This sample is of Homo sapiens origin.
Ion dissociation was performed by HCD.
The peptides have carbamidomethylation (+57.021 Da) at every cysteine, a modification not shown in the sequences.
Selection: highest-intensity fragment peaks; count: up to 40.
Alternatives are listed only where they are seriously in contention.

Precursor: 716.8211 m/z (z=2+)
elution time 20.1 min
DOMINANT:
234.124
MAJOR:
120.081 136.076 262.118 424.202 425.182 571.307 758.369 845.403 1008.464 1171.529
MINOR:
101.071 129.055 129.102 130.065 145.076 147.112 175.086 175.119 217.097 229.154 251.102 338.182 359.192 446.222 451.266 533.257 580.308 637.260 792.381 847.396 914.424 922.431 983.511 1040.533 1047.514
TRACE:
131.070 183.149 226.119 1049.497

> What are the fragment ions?
y1 at 147.112 | y3 at 359.192 | y4 at 446.222 | y5 at 533.257 | y7 at 758.369 | y8 at 845.403 | y9 at 1008.464 | b2 at 262.118 | b3 at 425.182 | y1-H2O at 129.102 | a2 at 234.124 | internal PQ at 226.119 | internal YS at 251.102 | immonium Q at 101.071 | immonium F at 120.081 | immonium Y at 136.076

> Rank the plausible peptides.
NFYYSPQSSPDK, 99%

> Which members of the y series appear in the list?
y1, y3, y4, y5, y7, y8 and y9.

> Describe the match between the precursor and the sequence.
The calculated m/z comes out at 716.8226, for an error of -2.1 ppm.

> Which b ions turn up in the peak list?
b2 and b3.